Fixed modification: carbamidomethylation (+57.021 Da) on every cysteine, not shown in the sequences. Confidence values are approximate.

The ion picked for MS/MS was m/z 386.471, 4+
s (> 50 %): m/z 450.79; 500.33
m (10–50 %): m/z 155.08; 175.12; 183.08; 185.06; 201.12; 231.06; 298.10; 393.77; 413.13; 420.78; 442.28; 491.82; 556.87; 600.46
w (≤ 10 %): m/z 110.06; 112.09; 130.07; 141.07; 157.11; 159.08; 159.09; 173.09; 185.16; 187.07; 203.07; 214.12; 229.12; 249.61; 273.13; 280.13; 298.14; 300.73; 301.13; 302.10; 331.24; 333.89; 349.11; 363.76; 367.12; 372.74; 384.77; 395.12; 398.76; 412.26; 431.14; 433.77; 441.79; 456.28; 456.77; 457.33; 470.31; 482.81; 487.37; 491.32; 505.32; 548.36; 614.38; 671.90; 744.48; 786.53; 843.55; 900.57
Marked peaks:
175.12  y1 +R
331.24  y2 +K[Dimethyl]
487.37  y3 +K[Dimethyl]
600.46  y4 +L
300.73  y4^2
786.53  y5 +W
393.77  y5^2
900.57  y6 +N
450.79  y6^2
500.33  y7^2 +V
333.89  y7^3
556.87  y8^2 +I
614.38  y9^2 +D
671.90  y10^2 +D
431.14  b4
157.11  y1-H2O
442.28  y6-NH3^2
491.82  y7-NH3^2
548.36  y8-NH3^2
183.08  b2-H2O
298.10  b3-H2O
413.13  b4-H2O
173.09  a2
159.08  AD-CO internal
187.07  AD internal
201.12  DI-CO internal
203.07  DD-CO internal
214.12  VN internal
229.12  DI internal
231.06  DD internal
273.13  NW-CO internal
301.13  NW internal
302.10  ADD internal
112.09  immonium R-NH3
159.09  immonium W
Putative peptide: EADDIVNWLK[Dimethyl]K[Dimethyl]R 0.90
Formula: C70H115N19O20
Calculated monoisotopic mass: 1541.8566 Da
Protein: Protein disulfide-isomerase (P4hb, P09103)
Observed mass: 1541.855 Da

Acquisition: Species of origin: Mus musculus. Conditions of this sample: strain: C57BL/6; material: liver; health: healthy adult male; extract: tryptic and Lys-C peptides; mix: light and heavy dimethyl-labelled liver digest 1:1. enzyme=trypsin. Instrument: Q Exactive.